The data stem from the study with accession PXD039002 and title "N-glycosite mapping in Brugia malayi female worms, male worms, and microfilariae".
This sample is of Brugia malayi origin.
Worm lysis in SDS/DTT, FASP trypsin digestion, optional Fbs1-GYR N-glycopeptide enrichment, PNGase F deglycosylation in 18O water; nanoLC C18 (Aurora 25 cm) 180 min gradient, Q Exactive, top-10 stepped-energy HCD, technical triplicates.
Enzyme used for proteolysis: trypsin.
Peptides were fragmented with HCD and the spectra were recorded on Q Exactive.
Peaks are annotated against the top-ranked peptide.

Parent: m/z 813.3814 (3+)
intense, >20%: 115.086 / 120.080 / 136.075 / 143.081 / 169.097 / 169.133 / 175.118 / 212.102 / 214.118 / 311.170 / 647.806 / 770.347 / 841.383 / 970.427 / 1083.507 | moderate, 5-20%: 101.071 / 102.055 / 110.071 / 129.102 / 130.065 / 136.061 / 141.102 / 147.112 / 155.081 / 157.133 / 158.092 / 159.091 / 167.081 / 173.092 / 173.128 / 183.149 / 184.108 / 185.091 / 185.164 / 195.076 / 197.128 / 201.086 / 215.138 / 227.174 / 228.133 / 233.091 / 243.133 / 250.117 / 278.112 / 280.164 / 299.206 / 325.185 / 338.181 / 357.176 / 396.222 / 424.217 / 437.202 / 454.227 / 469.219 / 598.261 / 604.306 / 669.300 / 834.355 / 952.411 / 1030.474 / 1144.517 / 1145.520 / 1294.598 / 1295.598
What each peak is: y1 (175.12) | y2 (338.18) | y3 (469.22) | y4 (598.26) | y5 (669.30) | y6 (770.35) | y7 (841.38) | y8 (970.43) | y9 (1083.51) | y11 (1294.60) | y11++ (647.81) | b2 (143.08) | b3 (214.12) | b6 (604.31) | b8 (834.36) | b10 (1030.47) | b11 (1144.52) | y1-NH3 (158.09) | y8-H2O (952.41) | b5-NH3 (424.22) | a2 (115.09) | internal AT-H2O (155.08) | internal PV-CO (169.13) | internal AT (173.09) | internal NP-CO (184.11) | internal PV (197.13) | internal EA (201.09) | internal NP (212.10) | internal IE-CO (215.14) | internal LN (228.13) | internal IE (243.13) | internal NY-CO (250.12) | internal NY (278.11) | internal PVN (311.17) | internal PNI (325.19) | internal NIE (357.18) | internal PNIE (454.23) | imm. E (102.06) | imm. Y (136.08) | b11 iso1 (1145.52) | y11 iso1 (1295.60)
Top hit: AAALNYDDPVNPNIEATAEMYR
Est. probability: 0.99
Competing matches: nothing close
Calculated mass: 2437.1220 Da; Error: +0.2 ppm; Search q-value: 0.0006; Protein match: Proline dehydrogenase (Bm1845, A0A0H5SCE5); Position in protein: 463-484; Residues the ladder does not order: L4-Y6, P9-V10, P12-N13